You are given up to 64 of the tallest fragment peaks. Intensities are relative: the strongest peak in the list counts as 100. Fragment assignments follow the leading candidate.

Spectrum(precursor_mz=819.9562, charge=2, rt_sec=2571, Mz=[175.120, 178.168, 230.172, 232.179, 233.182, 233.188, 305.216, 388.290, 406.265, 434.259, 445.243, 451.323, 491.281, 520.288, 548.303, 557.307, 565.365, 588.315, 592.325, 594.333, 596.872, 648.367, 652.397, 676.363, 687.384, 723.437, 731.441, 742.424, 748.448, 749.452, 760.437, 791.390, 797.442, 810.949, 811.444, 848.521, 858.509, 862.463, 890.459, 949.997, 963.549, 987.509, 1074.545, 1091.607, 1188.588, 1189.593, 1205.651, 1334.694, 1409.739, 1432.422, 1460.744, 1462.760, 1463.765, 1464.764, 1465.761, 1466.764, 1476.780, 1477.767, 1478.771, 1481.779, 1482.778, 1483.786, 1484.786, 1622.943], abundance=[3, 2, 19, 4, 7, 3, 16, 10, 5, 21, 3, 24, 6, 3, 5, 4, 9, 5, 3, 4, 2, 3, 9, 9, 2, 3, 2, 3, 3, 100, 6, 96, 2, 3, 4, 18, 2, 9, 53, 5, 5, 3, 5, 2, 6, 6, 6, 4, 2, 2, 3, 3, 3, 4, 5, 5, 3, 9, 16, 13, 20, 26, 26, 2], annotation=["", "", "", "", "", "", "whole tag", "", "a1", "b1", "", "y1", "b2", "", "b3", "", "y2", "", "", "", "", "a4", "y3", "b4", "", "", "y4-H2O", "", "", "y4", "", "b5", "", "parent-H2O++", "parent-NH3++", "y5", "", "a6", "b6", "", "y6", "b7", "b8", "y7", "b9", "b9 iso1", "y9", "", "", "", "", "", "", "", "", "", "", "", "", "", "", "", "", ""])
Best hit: (tmtpro)-EGGQDVPSNK(tmtpro) 0.99
Chemical formula: C57[13C]14H117N15[15N]4O24
Calculated mass: 1637.8870 Da
Error: +6.6 ppm
Explained intensity: 63%
Cleavages seen: 9 of 9
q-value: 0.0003
Source protein: F-box-like/WD repeat-containing protein TBL1XR1 (Tbl1xr1, Q8BHJ5)
Position in protein: 217-226
Protein's organism: Mus musculus
Precursor neutral mass: 1637.898 Da

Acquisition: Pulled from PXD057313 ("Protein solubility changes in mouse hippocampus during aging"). Species: Mus musculus. Protease for the digest: trypsin. Mass spectrometer Orbitrap Exploris 480, fragmentation HCD.